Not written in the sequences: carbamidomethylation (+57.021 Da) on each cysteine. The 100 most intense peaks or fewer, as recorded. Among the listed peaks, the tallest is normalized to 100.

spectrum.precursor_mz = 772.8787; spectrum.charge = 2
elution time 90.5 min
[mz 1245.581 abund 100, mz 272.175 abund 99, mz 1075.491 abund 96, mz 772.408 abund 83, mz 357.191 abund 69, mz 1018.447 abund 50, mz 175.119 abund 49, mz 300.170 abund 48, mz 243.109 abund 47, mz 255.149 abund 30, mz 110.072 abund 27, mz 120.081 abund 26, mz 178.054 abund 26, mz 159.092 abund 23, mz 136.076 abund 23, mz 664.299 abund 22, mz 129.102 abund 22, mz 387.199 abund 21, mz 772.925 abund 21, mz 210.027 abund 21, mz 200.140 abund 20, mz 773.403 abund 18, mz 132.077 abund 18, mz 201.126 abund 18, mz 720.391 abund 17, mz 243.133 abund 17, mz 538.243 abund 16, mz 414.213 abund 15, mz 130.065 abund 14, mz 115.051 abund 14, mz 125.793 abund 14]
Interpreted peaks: 175.119 = y1 +R | 387.199 = y3 +PD | 664.299 = y5 +NY | 1018.447 = y8 +PQE | 1075.491 = y9 +G | 538.243 = y9++ | 1245.581 = y11 +GL | 300.170 = b2 +WL | 357.191 = b3 +G | 272.175 = a2 | 136.076 = Imm-Y | 159.092 = Imm-W
Best candidate: WLGLGPQENYPDR (confidence 0.99)
Mods: none | Explained intensity: 57% | Bonds covered: 7 of 12 | Source protein: Beta-galactosidase (lacZ, P00722) | Taxon: Escherichia coli | Cleavage: one end was not made by the enzyme | Stretches of unproven order: W1-L2, P6-E8, N9-Y10, P11-D12

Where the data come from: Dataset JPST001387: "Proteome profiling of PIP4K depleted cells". The sample was taken from Homo sapiens. Sample conditions: strain: U2OS; material: cells. Proteolytic enzyme: trypsin. Measured on Q Exactive.